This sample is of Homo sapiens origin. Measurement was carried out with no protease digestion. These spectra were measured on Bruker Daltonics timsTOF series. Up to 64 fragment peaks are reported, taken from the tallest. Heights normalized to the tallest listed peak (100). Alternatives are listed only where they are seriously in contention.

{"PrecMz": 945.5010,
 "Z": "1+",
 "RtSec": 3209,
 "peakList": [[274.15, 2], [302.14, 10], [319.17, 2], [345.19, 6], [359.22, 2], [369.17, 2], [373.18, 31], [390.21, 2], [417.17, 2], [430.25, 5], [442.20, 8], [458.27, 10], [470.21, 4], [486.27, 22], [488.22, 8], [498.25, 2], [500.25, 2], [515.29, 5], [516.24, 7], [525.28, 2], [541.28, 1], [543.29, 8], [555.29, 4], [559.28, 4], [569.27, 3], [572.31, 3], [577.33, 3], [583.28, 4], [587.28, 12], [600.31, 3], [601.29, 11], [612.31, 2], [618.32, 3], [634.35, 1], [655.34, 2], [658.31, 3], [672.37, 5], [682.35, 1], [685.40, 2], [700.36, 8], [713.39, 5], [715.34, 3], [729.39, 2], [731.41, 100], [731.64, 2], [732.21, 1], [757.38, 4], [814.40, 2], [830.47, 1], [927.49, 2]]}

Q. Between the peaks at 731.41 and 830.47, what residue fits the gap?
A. The observed gap, 99.06, agrees with the residue mass of valine (V), 99.07.

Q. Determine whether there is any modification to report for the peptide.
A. No modifications to list.

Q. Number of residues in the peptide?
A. 10 amino acid residues.

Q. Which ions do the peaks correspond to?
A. 359.22 y(4); 577.33 y(6); 634.35 y(7); 731.41 y(8); 830.47 y(9); 369.17 b(4); 516.24 b(5); 587.28 b(6); 700.36 b(7); 757.38 b(8); 814.40 b(9); 569.27 b(6)-H2O; 682.35 b(7)-H2O; 559.28 a(6); 672.37 a(7); 729.39 a(8); 927.49 precursor-H2O; 302.14 int. PGF; 373.18 int. PGFA; 486.27 int. PGFAI; 543.29 int. PGFAIG

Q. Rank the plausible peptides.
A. DVPGFAIGGL
Confidence: 99%